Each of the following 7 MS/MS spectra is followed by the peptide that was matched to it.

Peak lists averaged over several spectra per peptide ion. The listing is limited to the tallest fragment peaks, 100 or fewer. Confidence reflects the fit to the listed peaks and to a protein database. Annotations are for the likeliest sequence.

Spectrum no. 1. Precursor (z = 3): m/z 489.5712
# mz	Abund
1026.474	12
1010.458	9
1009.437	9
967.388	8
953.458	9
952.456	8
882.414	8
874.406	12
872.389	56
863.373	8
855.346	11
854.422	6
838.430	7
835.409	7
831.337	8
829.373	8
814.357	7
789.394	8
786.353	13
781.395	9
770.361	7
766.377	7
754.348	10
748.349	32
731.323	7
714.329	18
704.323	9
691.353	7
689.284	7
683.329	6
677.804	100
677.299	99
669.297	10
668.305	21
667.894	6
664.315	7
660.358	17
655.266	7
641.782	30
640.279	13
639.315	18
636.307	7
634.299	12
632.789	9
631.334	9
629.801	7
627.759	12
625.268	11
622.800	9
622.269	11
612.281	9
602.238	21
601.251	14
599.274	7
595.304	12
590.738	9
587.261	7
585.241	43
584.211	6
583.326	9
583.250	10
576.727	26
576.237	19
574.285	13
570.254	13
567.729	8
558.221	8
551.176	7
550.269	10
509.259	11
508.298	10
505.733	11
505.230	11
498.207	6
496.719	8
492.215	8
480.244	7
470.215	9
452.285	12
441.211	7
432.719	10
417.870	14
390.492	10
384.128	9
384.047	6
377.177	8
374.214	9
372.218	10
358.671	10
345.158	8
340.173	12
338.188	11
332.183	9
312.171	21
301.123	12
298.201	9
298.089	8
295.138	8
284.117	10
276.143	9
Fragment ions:
| m/z | ion |
|---|---|
| 677.80 | y11²⁺ isotope |
| 677.30 | y11²⁺ |
| 872.39 | y7 |
| 585.24 | y9²⁺ |
| 641.78 | y10²⁺ |
| 576.73 | y9-NH3²⁺ |
| 668.31 | y11-H2O²⁺ |
| 312.17 | y2 |
| 576.24 | y9-H2O²⁺ |
| 714.33 | y5 |
| 601.25 | y4 |
| 301.12 | y4²⁺ |
| 595.30 | b5 |
| 1026.47 | b9 |
| 855.35 | y7-NH3 |
| 505.73 | y8²⁺ isotope |
| 505.23 | y8²⁺ |
| 390.49 | y9³⁺ |
| 583.25 | y4-H2O |
| 298.20 | b3 |
| 1009.44 | y8 |
| 632.79 | y10-H2O²⁺ |
| 345.16 | int ALC(cam) |
| 377.18 | b7²⁺ |
| 295.14 | y2-NH3 |
| 496.72 | y8-NH3²⁺ |
| 441.21 | y3 |
| 664.32 | b6-H2O |
| 584.21 | y4-NH3 |
| 498.21 | int LC(cam)HS |
Candidate: IALC(cam)HSALC(cam)EHR
Estimated probability: 99%
Intensity explained: 48%
Backbone bonds with an ion: 9 of 11

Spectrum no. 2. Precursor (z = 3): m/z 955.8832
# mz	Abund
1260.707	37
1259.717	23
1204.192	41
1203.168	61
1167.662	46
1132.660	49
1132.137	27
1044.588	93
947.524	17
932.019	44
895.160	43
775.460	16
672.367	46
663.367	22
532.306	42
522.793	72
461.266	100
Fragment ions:
| m/z | ion |
|---|---|
| 461.27 | b4 |
| 1044.59 | y9 |
| 522.79 | y9²⁺ |
| 1203.17 | y23²⁺ |
| 672.37 | b7-H2O |
| 1167.66 | y22²⁺ |
| 932.02 | y17²⁺ |
| 532.31 | b5 |
| 1132.14 | y21²⁺ |
| 1259.72 | y24²⁺ |
| 947.52 | y8 |
Candidate: LAYLAASLSLHPASLSLLPLATHQLHK
Estimated probability: 90%
Intensity explained: 73%
Backbone bonds with an ion: 7 of 26

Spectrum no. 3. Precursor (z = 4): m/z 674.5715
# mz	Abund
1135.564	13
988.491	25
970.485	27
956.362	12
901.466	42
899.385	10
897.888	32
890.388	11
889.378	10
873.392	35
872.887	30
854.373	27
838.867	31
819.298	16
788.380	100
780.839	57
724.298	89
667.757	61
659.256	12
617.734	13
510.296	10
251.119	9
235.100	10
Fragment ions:
| m/z | ion |
|---|---|
| 788.38 | b7 |
| 724.30 | y11²⁺ |
| 667.76 | y10²⁺ |
| 780.84 | y12²⁺ |
| 901.47 | b8 |
| 897.89 | y14²⁺ |
| 970.49 | b9-H2O |
| 854.37 | y13²⁺ |
| 988.49 | b9 |
| 819.30 | y6 |
| 1135.56 | b10 |
| 956.36 | y7 |
| 510.30 | b5 |
| 235.10 | int SF |
| 889.38 | y14-NH3²⁺ |
Candidate: KPVQGYDISFLITNYHC(cam)EDMHK
Estimated probability: 90%
Intensity explained: 78%
Backbone bonds with an ion: 9 of 21

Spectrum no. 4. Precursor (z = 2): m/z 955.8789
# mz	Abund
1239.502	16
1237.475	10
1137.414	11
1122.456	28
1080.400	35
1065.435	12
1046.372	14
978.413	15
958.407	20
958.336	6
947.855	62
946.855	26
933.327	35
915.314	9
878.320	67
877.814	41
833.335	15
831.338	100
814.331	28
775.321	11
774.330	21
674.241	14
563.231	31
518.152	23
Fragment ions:
| m/z | ion |
|---|---|
| 831.34 | y7 |
| 878.32 | y16²⁺ isotope |
| 877.81 | y16²⁺ |
| 1080.40 | b11 |
| 933.33 | b10 |
| 563.23 | y4 |
| 1122.46 | y10 |
| 814.33 | y7-NH3 |
| 946.86 | precursor-H2O²⁺ |
| 774.33 | y6 |
| 978.41 | y8 |
| 674.24 | b7 |
| 1065.44 | y9 |
| 1137.41 | b12 |
| 775.32 | y6 isotope |
| 1237.48 | y11 |
| 915.31 | b10-H2O |
Candidate: GVC(cam)QGGDDGSFGPNNC(cam)NR
Estimated probability: 90%
Intensity explained: 76%
Backbone bonds with an ion: 8 of 17

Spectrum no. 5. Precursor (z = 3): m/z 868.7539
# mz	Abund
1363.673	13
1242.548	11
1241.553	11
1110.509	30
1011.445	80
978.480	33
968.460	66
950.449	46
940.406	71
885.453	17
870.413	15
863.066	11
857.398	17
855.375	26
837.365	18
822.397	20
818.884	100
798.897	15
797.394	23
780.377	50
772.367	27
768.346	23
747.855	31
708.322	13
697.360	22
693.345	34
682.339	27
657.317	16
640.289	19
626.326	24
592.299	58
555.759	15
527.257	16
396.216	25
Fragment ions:
| m/z | ion |
|---|---|
| 818.88 | y15²⁺ |
| 1011.45 | y9 |
| 940.41 | y8 |
| 968.46 | b8 |
| 592.30 | y5 |
| 780.38 | y7 |
| 950.45 | b8-H2O |
| 693.35 | y6 |
| 1110.51 | y10 |
| 855.38 | b7 |
| 396.22 | int PGLQ |
| 626.33 | int PGLQMV |
| 768.35 | b6 |
| 640.29 | b5 |
| 837.37 | b7-H2O |
| 527.26 | int PGLQM |
| 555.76 | y10²⁺ |
| 1363.67 | b12 |
| 1242.55 | y11 isotope |
| 1241.55 | y11 |
| 863.07 | precursor-NH3³⁺ |
Candidate: LESYFQSIPGLQMVAC(cam)STPYNAK
Estimated probability: 99%
Intensity explained: 73%
Backbone bonds with an ion: 11 of 22

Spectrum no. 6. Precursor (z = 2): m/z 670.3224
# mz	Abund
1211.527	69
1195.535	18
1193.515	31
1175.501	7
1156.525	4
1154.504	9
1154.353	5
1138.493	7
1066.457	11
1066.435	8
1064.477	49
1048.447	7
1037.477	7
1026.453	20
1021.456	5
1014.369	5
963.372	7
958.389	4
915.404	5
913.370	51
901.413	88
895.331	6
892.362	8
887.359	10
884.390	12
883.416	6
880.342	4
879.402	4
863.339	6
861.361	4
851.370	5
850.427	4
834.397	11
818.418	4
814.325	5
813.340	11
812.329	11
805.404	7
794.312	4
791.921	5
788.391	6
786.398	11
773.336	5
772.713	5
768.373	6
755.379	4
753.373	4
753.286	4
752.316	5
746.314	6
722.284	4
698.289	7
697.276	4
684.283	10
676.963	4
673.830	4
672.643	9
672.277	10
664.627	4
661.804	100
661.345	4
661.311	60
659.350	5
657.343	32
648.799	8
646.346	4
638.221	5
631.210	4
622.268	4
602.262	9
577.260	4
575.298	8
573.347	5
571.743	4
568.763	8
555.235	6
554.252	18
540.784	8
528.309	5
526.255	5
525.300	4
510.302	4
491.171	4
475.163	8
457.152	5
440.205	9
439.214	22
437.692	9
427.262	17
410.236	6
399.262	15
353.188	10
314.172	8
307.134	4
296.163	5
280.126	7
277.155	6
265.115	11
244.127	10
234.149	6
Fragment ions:
| m/z | ion |
|---|---|
| 661.80 | precursor-NH3²⁺ |
| 901.41 | b8 |
| 1211.53 | y10 |
| 661.31 | precursor-H2O²⁺ |
| 913.37 | y7 |
| 1064.48 | b9 |
| 657.34 | b6 |
| 1193.52 | b10 |
| 439.21 | y3 |
| 1026.45 | y8 |
| 427.26 | b4 |
| 399.26 | a4 |
| 884.39 | b8-NH3 |
| 786.40 | b7 |
| 813.34 | y6 isotope |
| 812.33 | y6 |
| 1154.50 | y9 |
| 568.76 | y9-H2O²⁺ |
| 475.16 | int TEED |
| 1175.50 | b10-H2O |
| 768.37 | b7-H2O |
| 410.24 | b4-NH3 |
| 883.42 | b8-H2O |
| 528.31 | b5 |
| 296.16 | b3-H2O |
| 510.30 | b5-H2O |
| 794.31 | y6-H2O |
Candidate: KGQLTEEDYEK
Estimated probability: 99%
Intensity explained: 59%
Backbone bonds with an ion: 10 of 10

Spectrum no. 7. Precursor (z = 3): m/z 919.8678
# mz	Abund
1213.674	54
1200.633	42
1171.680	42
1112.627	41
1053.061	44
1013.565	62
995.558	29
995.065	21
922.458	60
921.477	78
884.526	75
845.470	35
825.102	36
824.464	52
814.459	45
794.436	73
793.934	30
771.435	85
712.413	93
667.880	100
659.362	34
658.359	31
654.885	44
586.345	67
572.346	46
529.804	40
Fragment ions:
| m/z | ion |
|---|---|
| 667.88 | b11²⁺ |
| 712.41 | y12²⁺ |
| 771.44 | y6 |
| 884.53 | y7 |
| 586.35 | b10²⁺ |
| 1013.57 | y8 |
| 1213.67 | y10 |
| 814.46 | b14-H2O²⁺ |
| 654.89 | y11-H2O²⁺ |
| 1053.06 | y17²⁺ |
| 1171.68 | b10 |
| 1200.63 | y20-H2O²⁺ |
| 1112.63 | y9 |
| 529.80 | b9²⁺ |
| 658.36 | y5 |
| 793.93 | y13²⁺ |
| 995.56 | y8-H2O |
Candidate: ILLVTIHHMIYPITVEILHQVFK
Estimated probability: 90%
Intensity explained: 68%
Backbone bonds with an ion: 10 of 22

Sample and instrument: Sample source (organism): Zea mays. Method used for fragmentation: CID.